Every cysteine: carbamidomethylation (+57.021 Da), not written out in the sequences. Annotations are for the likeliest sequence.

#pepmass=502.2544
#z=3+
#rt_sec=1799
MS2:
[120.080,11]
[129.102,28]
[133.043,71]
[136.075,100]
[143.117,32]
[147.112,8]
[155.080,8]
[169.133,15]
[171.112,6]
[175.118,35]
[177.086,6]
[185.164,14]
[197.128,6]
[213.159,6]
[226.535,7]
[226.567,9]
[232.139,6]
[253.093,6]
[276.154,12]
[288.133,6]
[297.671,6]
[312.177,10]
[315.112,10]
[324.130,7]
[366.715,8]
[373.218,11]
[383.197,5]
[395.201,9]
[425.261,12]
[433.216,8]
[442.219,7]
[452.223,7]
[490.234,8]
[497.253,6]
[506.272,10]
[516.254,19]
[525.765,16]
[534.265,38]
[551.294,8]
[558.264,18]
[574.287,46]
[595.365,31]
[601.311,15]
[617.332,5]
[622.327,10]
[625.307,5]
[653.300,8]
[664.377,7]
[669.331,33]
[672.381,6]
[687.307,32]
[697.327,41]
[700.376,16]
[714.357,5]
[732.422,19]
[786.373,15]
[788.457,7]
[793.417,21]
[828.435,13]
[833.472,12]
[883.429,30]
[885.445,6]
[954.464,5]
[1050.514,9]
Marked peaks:
y1 +R	175.118
y2 +G	232.139
y3 +Y	395.201
y4 +Y	558.264
y5 +E	687.307
y6 +V	786.373
y7 +P	883.429
y7²⁺	442.219
y8 +A	954.464
b2 +AV	171.112
b5 +KDH	551.294
b6 +A	622.327
y7-H2O²⁺	433.216
b5-NH3	534.265
a2	143.117
int. DHA	324.130
int. KDHA	452.223
immonium Y	136.075
Best candidate: AVKDHAPVEYYGR
Probability correct: 99%
PTMs: none; Intensity explained: 37%; Protein: 2-oxoacid:ferredoxin oxidoreductase, alpha subunit (Ferpe_0349, H9UAE7); Location: 320-332; Taxon: Fervidobacterium pennivorans; Specificity: one end was not made by the enzyme

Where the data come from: The sample was prepared from Fervidobacterium pennivorans DSM 9078. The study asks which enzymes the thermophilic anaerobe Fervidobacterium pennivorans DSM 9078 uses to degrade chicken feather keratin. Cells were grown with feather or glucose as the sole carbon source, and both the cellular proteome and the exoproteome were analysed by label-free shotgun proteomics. Sample conditions: strain: DSM 9078; genome: CP003260. Peptides were produced with trypsin as the protease. MS/MS acquired on Orbitrap Exploris 480.